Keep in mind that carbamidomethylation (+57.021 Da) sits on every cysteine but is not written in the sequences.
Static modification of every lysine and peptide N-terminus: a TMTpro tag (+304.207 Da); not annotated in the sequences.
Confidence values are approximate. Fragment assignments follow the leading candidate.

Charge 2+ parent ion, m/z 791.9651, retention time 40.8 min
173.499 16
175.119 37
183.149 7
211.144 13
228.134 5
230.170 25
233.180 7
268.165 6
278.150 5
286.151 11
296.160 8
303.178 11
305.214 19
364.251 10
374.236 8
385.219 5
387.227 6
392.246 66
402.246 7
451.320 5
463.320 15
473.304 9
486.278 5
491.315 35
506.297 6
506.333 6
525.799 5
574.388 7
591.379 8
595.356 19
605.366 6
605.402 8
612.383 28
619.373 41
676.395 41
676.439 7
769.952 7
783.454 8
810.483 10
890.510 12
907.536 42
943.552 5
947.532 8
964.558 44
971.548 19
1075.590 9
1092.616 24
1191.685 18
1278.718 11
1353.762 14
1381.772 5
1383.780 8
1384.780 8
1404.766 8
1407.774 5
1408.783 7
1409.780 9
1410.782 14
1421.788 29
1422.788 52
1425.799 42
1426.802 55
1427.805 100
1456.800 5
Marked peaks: y1+ at 175.119 | PL-CO internal at 183.149 | PL internal at 211.144 | VQ internal at 228.134 | PPT-H2O internal at 278.150 | y2-NH3+ at 286.151 | PPT internal at 296.160 | y2+ at 303.178 | tag ion at 305.214 | a1+ at 364.251 | y3-NH3+ at 385.219 | b1+ at 392.246 | y3+ at 402.246 | a2+ at 463.320 | b2-H2O+ at 473.304 | b2+ at 491.315 | PPTPL internal at 506.297 | a3+ at 591.379 | y5-NH3+ at 595.356 | PPTPLV internal at 605.366 | y5+ at 612.383 | b3+ at 619.373 | b4+ at 676.395 | precursor-NH3++ at 783.454 | y7+ at 810.483 | y8-NH3+ at 890.510 | y8+ at 907.536 | a7+ at 943.552 | y9-NH3+ at 947.532 | y9+ at 964.558 | b7+ at 971.548 | y10-NH3+ at 1075.590 | y10+ at 1092.616 | y11+ at 1191.685
First choice: SVQGPPTPLVQR
Assignment confidence: high
Molecular formula: C64[13C]7H120N18[15N]2O20
Calculated monoisotopic mass: 1581.9163 Da
Precursor error: -0.4 ppm
Backbone bonds with an ion: 9 of 11
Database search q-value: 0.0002
Precursor neutral mass: 1581.916 Da
Stretches of unproven order: P6-T7, P8-L9

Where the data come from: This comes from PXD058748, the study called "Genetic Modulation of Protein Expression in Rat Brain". The sample is from Rattus norvegicus. Sample details: material: whole brain. The protein sample was treated with trypsin for digestion. Mass spectrometer: Orbitrap Fusion. Fragmentation method: HCD.